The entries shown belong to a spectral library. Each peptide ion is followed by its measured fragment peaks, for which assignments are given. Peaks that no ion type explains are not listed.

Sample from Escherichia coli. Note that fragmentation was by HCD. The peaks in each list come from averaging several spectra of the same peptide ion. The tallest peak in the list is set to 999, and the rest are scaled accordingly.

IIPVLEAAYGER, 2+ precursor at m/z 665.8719
102.055;137 "imm(E)"
136.076;445 "imm(Y)"
158.092;84 "y1-17"
175.119;475 "y1"
199.181;673 "a2"
227.175;220 "b2"
314.172;70 "internal-LEA"
361.184;97 "y3"
439.255;138 "internal-PVLE"
524.247;132 "y4"
552.788;252 "y10^2"
595.284;198 "y5"
795.363;469 "y7"
908.447;999 "y8"
1007.516;219 "y9"
1104.570;628 "y10"
Probability correct: 99%

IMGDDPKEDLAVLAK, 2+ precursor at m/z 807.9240
201.123;365 "y2-17"
217.137;744 "a2"
218.150;633 "y2"
245.132;461 "b2"
302.153;143 "b3"
331.234;458 "y3"
419.125;257 "internal-MGDD"
532.206;558 "b5"
542.326;593 "y10^2"
593.276;231 "b11^2"
685.862;549 "y13^2"
751.384;577 "y14^2"
1083.643;999 "y10"
1185.549;391 "b11"
1284.618;479 "b12"
1370.721;331 "y13"
1397.705;185 "b13"
Probability correct: 99%

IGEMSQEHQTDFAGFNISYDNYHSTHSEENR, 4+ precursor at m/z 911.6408
101.071;102 "imm(Q)"
102.055;154 "imm(E)"
104.053;94 "imm(M)"
110.071;499 "imm(H)"
120.081;999 "imm(F)"
136.076;353 "imm(Y)"
143.118;127 "a2"
171.113;399 "b2"
175.119;404 "y1"
177.103;152 "internal-GF-28"
183.113;70 "internal-IS-18"
187.072;152 "internal-GE"
200.140;198 "internal-NI-28"
201.124;90 "internal-IS"
205.098;106 "internal-GF"
216.099;73 "internal-SQ"
223.108;105 "internal-SY-28"
228.135;121 "internal-NI"
251.103;89 "internal-SY"
262.119;166 "internal-FN"
266.125;87 "internal-HQ"
267.109;100 "internal-EH"
289.162;280 "y2"
300.155;364 "b3"
318.113;77 "internal-GEM"
319.141;151 "internal-GFN"
418.206;146 "y3"
539.739;85 "y9-18^2"
547.248;111 "y4"
548.743;177 "y9^2"
628.768;130 "b11^2"
634.280;330 "y5"
687.297;152 "y11^2"
744.813;110 "y12^2"
771.336;303 "y6"
826.338;235 "y13^2"
860.854;74 "y14-18^2"
861.353;101 "y14-17^2"
869.857;347 "y14^2"
872.385;290 "y7"
926.404;111 "y15^2"
959.418;686 "y8"
983.428;119 "y16^2"
1096.475;450 "y9"
1256.531;147 "b11"
1259.552;132 "y10"
1373.592;127 "y11"
1488.625;130 "y12"
1531.662;116 "b14"
1651.697;99 "y13"
1738.723;152 "y14"
Probability correct: 99%

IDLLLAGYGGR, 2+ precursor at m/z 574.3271
175.119;140 "y1"
199.181;133 "internal-LL-28"
201.124;113 "a2"
227.175;139 "internal-LL"
229.118;396 "b2"
289.162;67 "y3"
314.207;44 "a3"
342.202;735 "b3"
427.292;72 "a4"
452.224;72 "y4"
455.286;190 "b4"
509.247;547 "y5"
580.284;920 "y6"
693.368;999 "y7"
806.453;408 "y8"
919.538;184 "y9"
1034.566;163 "y10"
Probability correct: 99%

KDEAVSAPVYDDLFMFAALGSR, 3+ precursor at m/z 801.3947
175.119;294 "y1"
227.103;999 "b2-17"
244.130;210 "b2"
263.139;135 "b5-18^2"
319.173;360 "y3"
394.126;183 "internal-YDD"
432.258;218 "y4"
503.294;380 "y5"
543.280;270 "b5"
574.333;482 "y6"
590.246;274 "internal-PVYDD"
701.346;458 "b7"
704.374;151 "y7-17"
721.401;865 "y7"
852.441;915 "y8"
897.471;372 "b9"
999.508;823 "y9"
1290.588;429 "b12"
1403.678;198 "b13"
Probability correct: 99%